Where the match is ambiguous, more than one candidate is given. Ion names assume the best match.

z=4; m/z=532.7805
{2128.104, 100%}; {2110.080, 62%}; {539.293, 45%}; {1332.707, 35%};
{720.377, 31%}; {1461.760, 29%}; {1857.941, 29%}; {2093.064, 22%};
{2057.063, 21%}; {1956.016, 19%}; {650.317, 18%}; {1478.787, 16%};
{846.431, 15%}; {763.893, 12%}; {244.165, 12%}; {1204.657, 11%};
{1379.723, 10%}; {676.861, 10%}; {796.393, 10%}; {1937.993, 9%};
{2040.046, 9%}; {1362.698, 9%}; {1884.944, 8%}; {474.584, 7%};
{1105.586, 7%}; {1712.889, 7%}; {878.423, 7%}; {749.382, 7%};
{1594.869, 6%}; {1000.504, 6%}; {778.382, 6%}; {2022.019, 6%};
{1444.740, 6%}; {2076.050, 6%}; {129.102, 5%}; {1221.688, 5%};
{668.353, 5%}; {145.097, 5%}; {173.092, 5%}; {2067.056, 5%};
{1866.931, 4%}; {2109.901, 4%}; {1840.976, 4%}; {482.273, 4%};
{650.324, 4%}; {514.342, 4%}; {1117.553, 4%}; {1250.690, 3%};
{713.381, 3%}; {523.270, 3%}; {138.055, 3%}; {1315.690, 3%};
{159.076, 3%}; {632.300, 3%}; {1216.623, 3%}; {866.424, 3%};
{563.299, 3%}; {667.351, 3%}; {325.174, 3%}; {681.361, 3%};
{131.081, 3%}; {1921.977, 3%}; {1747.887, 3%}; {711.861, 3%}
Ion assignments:
| m/z | ion |
|---|---|
| 244.17 | y(2)+ |
| 482.27 | y(4)+ |
| 539.29 | y(5)+ |
| 667.35 | y(6)+ |
| 796.39 | y(7)+ |
| 1250.69 | y(11)+ |
| 1379.72 | y(12)+ |
| 1478.79 | y(13)+ |
| 1712.89 | y(15)+ |
| 1840.98 | y(16)+ |
| 1956.02 | y(17)+ |
| 2057.06 | y(18)+ |
| 173.09 | b(2)+ |
| 650.32 | b(6)+ |
| 749.38 | b(7)+ |
| 878.42 | b(8)+ |
| 1105.59 | b(10)+ |
| 1204.66 | b(11)+ |
| 1332.71 | b(12)+ |
| 1461.76 | b(13)+ |
| 1747.89 | b(16)+ |
| 1884.94 | b(17)+ |
| 129.10 | y(1)-H2O+ |
| 650.32 | y(6)-NH3+ |
| 325.17 | y(6)-H2O++ |
| 778.38 | y(7)-H2O+ |
| 1362.70 | y(12)-NH3+ |
| 681.36 | y(12)-H2O++ |
| 1937.99 | y(17)-H2O+ |
| 2040.05 | y(18)-NH3+ |
| 632.30 | b(6)-H2O+ |
| 1315.69 | b(12)-NH3+ |
| 1444.74 | b(13)-NH3+ |
| 1866.93 | b(17)-H2O+ |
| 145.10 | a(2)+ |
| 2128.10 | parent+ |
| 131.08 | int(GT-CO) |
| 159.08 | int(GT) |
Leading candidate: ATDKSFVEKVVQEQGTHPK
Conf.: high, 99%
PTMs: none
Error: -1.5 ppm
Explained intensity: 64%
Protein: Myosin-9 (Myh9, Q8VDD5)
Residues: 537-555
Organism: Mus musculus
Observed mass: 2127.093 Da
Order taken from the database: S5-F6, K9-V10, P18-K19

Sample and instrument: Species sampled: Mus musculus. Sample details: material: CD4+ effector T cells; extract: Strep-Tactin affinity purification of PD-1 complexes. Proteolysis was carried out with trypsin. Instrument for these spectra: Orbitrap Fusion Lumos. Where isotope peaks gave a fragment's charge, it was converted to its singly charged m/z.